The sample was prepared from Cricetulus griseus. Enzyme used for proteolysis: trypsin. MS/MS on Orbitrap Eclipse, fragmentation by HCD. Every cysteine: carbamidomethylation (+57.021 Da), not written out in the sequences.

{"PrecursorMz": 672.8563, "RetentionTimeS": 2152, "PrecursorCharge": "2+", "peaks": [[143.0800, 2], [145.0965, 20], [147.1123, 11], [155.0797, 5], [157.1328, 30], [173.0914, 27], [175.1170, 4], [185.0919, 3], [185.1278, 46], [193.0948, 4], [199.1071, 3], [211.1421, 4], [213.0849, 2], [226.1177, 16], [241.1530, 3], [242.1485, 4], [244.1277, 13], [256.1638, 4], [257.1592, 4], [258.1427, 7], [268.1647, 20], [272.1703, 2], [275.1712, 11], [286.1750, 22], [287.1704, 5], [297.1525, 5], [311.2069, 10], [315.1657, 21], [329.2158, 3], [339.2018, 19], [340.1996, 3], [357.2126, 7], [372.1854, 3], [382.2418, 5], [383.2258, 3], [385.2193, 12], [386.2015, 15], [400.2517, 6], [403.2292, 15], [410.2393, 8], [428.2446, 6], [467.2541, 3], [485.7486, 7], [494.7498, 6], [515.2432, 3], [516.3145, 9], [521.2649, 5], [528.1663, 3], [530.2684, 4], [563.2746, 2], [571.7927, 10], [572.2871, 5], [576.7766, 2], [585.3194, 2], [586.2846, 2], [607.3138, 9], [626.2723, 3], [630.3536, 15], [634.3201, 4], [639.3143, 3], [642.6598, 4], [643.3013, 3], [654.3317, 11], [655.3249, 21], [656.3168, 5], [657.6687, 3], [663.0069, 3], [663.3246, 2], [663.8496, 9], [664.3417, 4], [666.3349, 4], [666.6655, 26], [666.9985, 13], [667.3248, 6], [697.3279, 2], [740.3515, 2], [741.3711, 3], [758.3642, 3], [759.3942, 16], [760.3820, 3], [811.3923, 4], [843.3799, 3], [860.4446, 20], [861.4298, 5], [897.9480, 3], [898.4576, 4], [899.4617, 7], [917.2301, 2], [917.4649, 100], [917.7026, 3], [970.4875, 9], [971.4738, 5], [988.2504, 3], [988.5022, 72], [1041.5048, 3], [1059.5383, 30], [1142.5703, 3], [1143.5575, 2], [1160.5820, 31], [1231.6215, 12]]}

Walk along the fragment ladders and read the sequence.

The neutral mass calculated from the precursor m/z 672.8563 and charge 2+ is 1343.698 Da.

y series, reading in from the C-terminus, initial value water plus a proton (19.018):
y1 147.1123: +128.0945 = K
y2 275.1712: +128.0589 = Q
y3 403.2292: +128.0580 = Q
y4 516.3145: +113.0853 = L/I
y5 630.3536: +114.0391 = N
y6 759.3942: +129.0406 = E
y7 860.4446: +101.0504 = T
y8 917.4649: +57.0203 = G
y9 988.5022: +71.0373 = A
y10 1059.5383: +71.0361 = A
y11 1160.5820: +101.0437 = T
y12 1231.6215: +71.0395 = A
Remainder from the last y ion to MH+: 113.08 = L/I

For the b series, read from the N-terminus and start from a proton (1.007):
b2 185.1278: +184.1205 = a gap that may be A + L/I (this step gives no order)
b3 286.1750: +101.0472 = T
b4 357.2126: +71.0376 = A
b5 428.2446: +71.0320 = A

Assigned peptide IATAAGTENIQQK, theoretical mass 1343.704 Da. The masses do not tell L from I, so that choice is not read from the ladders.

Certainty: 0.99
Matched peaks: 147.1123 y_1; 275.1712 y_2; 403.2292 y_3; 516.3145 y_4; 630.3536 y_5; 759.3942 y_6; 860.4446 y_7; 917.4649 y_8; 988.5022 y_9; 494.7498 y_9++; 1059.5383 y_10; 530.2684 y_10++; 1160.5820 y_11; 1231.6215 y_12; 185.1278 b_2; 286.1750 b_3; 357.2126 b_4; 428.2446 b_5; 257.1592 y_2-H2O; 258.1427 y_2-NH3; 385.2193 y_3-H2O; 386.2015 y_3-NH3; 899.4617 y_8-H2O; 970.4875 y_9-H2O; 971.4738 y_9-NH3; 485.7486 y_9-H2O++; 521.2649 y_10-H2O++; 1142.5703 y_11-H2O; 1143.5575 y_11-NH3; 571.7927 y_11-H2O++; 572.2871 y_11-NH3++; 607.3138 y_12-H2O++; 268.1647 b_3-H2O; 339.2018 b_4-H2O; 410.2393 b_5-H2O; 467.2541 b_6-H2O; 811.3923 b_9-H2O; 157.1328 a_2; 329.2158 a_4; 400.2517 a_5; 663.8496 prec-H2O++; 664.3417 prec-NH3++; 143.0800 int. AA; 145.0965 int. AT-CO; 155.0797 int. AT-H2O; 173.0914 int. AT; 226.1177 int. ATA-H2O; 242.1485 int. IQ; 244.1277 int. ATA; 315.1657 int. ATAA